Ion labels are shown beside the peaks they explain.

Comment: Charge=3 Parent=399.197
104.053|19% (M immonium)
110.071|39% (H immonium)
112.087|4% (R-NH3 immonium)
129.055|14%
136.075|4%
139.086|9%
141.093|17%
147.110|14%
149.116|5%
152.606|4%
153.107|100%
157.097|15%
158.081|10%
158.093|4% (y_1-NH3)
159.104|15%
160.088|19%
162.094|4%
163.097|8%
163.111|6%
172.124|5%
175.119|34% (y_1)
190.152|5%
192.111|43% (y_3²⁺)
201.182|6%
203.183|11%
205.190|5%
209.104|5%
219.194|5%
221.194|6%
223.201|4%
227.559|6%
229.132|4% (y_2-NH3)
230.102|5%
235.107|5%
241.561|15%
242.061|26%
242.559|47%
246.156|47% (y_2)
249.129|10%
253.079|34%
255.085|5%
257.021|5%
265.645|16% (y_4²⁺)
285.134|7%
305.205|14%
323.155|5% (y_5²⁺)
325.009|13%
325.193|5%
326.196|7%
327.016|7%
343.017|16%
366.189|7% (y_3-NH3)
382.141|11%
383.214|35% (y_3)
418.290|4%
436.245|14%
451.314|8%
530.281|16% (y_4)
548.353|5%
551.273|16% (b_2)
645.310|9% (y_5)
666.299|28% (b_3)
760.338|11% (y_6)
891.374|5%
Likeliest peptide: [iTRAQ8plex]-MDDFHAR - almost certain, 99%
Molecular formula: C44[13C]7H78N15[15N]O15S | Theoretical neutral mass: 1194.5758 Da

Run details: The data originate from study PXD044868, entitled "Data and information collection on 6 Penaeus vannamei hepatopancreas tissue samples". The material is from Penaeus vannamei. Peptides were produced with trypsin as the protease. Analysis was carried out on Q Exactive HF.